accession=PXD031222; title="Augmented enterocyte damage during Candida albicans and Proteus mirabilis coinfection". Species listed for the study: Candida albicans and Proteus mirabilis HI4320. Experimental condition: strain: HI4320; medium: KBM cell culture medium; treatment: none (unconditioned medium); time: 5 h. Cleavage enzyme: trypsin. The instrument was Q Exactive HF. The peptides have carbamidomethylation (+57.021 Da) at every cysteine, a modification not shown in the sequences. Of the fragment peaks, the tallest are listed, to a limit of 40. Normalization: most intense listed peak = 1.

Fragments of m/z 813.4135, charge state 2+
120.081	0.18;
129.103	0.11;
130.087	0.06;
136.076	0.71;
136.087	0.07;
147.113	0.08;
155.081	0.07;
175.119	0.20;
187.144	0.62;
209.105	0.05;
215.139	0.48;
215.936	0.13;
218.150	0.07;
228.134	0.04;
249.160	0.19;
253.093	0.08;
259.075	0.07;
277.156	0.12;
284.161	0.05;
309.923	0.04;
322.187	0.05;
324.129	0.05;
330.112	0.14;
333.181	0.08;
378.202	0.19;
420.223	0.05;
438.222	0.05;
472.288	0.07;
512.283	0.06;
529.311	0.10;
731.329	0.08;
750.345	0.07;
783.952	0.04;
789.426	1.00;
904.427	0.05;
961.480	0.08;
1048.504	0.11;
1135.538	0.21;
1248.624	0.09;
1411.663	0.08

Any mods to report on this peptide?
No, none to report.

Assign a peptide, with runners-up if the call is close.
TLYLSSGDPYGPLSR (0.99)

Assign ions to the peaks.
136.076 (imm. Y), 155.081 (internal GP), 175.119 (y1+), 187.144 (a2+), 215.139 (b2+), 249.160 (internal LY-CO), 277.156 (internal LY), 378.202 (b3+), 472.288 (y4+), 512.283 (y5-NH3+), 529.311 (y5+), 789.426 (y7+), 961.480 (y9+), 1048.504 (y10+), 1135.538 (y11+), 1248.624 (y12+)

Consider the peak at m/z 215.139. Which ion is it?
The identity of the m/z 215.139 peak is b2+: the first 2 residues (TL), charge 1+.

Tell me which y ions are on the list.
y1, y4, y5, y7, y9, y10, y11 and y12.